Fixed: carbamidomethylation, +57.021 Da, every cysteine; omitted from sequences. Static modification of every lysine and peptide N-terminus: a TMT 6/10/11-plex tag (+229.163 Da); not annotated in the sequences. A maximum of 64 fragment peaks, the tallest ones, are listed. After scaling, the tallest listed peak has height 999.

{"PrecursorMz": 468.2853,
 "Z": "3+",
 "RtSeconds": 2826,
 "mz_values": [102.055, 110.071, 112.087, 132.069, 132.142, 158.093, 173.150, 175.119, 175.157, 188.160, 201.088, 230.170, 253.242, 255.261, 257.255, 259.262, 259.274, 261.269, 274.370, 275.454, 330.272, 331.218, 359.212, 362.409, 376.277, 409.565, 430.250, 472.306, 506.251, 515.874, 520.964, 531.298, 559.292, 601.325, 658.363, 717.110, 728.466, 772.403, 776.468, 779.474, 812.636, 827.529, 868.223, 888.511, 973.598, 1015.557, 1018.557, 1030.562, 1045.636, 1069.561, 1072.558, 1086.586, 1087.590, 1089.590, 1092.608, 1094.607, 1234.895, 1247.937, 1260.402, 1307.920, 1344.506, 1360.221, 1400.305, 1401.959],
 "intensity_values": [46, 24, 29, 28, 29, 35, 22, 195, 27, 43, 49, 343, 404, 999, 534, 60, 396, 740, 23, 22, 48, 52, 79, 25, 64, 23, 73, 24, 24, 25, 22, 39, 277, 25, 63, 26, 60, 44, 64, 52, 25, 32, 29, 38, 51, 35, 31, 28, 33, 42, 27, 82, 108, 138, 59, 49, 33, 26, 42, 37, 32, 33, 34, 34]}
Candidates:
- EAEVNKVR 0.98
Calculated mass: 1401.8346 Da
Intensity explained: 23%
Backbone bonds with an ion: 6 of 7
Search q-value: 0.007
Precursor neutral mass: 1401.834 Da
Order not shown by the fragments: K6-V7
Labelled peaks:
  230.170 whole tag
  559.292 b3
  175.119 y1
  359.212 b1
  430.250 b2
  658.363 b4
  728.466 y4-NH3
  331.218 a1
  973.598 y6
  102.055 E immonium
  772.403 b5
  531.298 a3
  158.093 y1-NH3
  827.529 y5-NH3
  112.087 R-NH3 immonium

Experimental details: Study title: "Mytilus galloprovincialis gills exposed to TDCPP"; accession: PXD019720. Species of origin: Mytilus galloprovincialis. Sample conditions: run type: fraction series; material: gills; mixed conditions: control, solvent control (acetone) and TDCPP 10 µg/L at 7 and 28 days; extract: high pH reversed-phase peptide fraction; fraction: fraction 3. The digest was prepared with trypsin. Instrument of acquisition: LTQ Orbitrap Elite.